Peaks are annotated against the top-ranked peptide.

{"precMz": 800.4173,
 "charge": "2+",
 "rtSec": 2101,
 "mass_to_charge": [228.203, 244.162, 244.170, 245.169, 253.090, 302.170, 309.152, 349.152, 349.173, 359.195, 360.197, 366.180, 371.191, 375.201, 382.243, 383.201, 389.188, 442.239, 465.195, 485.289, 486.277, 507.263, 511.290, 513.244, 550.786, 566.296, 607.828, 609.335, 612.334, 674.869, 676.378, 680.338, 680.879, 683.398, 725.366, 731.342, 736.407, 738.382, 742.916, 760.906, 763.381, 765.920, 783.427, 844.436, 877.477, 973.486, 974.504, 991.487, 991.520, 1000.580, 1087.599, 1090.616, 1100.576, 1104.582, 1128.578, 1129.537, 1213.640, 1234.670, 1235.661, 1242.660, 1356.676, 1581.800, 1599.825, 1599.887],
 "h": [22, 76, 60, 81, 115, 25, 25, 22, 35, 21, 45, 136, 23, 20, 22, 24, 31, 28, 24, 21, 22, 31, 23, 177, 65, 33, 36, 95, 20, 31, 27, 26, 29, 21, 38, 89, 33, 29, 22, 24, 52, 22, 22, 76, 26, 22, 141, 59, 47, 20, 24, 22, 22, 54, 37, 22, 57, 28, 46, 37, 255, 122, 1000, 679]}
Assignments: 244.162 is y2 +PK; 359.195 is y3 +D; 609.335 is y5 +HL; 974.504 is y8 +HLD; 1087.599 is y9 +L; 1234.670 is y10 +F; 742.916 is y12^2 +HI; 253.090 is b2 +DH; 366.180 is b3 +I; 513.244 is b4 +F; 763.381 is b6 +LH; 991.487 is b8 +LD; 1128.578 is b9 +H; 1356.676 is b11 +LD; 973.486 is b8-18; 1599.825 is prec
Peptide: DHIFLHLDHLDPK (99%)
Modified residues: none
Monoisotopic mass: 1598.8205 Da
Precursor error: -0.3 ppm
Explained intensity: 49%
Bond coverage: 10 of 12
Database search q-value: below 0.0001
Species: Caulobacter vibrioides
Residues the ladder does not order: L7-D8, P12-K13

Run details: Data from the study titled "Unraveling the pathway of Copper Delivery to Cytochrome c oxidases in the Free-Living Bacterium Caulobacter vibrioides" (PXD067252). Species sampled: Caulobacter vibrioides NA1000. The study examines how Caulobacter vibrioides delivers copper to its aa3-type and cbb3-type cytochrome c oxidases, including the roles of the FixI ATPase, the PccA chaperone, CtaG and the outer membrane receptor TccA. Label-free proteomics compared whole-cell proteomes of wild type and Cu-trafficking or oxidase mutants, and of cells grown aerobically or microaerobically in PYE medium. Sample conditions: strain: NA1000; material: whole cells. The digestion used trypsin. Which instrument? timsTOF Pro.